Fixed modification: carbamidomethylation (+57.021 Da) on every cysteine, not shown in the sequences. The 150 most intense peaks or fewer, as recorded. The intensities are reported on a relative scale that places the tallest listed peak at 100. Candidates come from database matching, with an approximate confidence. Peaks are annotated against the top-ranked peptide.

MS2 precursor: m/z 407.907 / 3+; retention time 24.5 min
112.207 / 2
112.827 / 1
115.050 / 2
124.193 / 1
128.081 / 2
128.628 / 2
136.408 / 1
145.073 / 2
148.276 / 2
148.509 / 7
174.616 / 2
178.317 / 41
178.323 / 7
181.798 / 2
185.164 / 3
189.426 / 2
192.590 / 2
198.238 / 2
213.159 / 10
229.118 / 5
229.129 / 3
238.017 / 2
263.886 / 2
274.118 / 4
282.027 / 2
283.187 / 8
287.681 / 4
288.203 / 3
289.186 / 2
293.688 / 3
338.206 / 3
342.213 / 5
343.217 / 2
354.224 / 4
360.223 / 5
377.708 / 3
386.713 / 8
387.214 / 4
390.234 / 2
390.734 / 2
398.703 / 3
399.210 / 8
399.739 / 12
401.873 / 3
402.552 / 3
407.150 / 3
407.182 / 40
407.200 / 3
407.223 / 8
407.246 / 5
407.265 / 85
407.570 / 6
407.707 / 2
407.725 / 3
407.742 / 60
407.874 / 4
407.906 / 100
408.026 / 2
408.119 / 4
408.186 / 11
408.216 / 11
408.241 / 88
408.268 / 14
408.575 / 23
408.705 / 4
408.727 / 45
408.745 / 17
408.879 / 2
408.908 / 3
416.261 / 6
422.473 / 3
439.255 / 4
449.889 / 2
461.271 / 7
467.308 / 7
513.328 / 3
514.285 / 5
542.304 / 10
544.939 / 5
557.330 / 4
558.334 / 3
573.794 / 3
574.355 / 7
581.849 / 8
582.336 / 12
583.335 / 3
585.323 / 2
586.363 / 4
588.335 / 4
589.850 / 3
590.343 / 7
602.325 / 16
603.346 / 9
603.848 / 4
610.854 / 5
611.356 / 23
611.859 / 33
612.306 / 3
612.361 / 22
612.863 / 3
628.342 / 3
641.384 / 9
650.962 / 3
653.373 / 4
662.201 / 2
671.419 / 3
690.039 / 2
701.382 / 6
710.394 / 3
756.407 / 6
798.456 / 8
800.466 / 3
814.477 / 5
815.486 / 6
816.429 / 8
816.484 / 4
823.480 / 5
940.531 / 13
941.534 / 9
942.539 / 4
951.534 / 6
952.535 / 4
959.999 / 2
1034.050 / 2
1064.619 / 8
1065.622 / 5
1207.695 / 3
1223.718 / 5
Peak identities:
  288.203 y(2) +LR
  416.261 y(3) +Q
  586.363 y(5) +GI
  293.688 y(5)^2+
  513.328 z(4)
  641.384 z(6) +AG
  756.407 z(7) +D
  940.531 z(9) +AL
  283.187 c(2) +KH
  354.224 c(3) +A
  467.308 c(4) +L
  653.373 c(6) +DA
  710.394 c(7) +G
  823.480 c(8) +I
  951.534 c(9) +Q
  1064.619 c(10) +L
  941.534 z(9)+H
  407.906 parent^3+
  611.356 parent^2+
  611.859 parent^2+ iso1
  612.361 parent^2+ iso2
  612.863 parent^2+ iso3
  942.539 z(9)+H iso1
  952.535 c(9) iso1
  1065.622 c(10) iso1
Interpretation: KHALDAGIQLR
Conf.: 0.99
Alternative assignments: none found
Mods: none
Molecular formula: C53H92N18O15
Explained intensity: 26%
Bonds covered: 9 of 10
Observed mass: 1220.699 Da
Order taken from the database: K1-H2

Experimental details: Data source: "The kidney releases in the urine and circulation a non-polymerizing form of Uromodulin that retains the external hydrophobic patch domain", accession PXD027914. The proteins underwent trypsin digestion. The technique used to fragment the peptides was EThcD.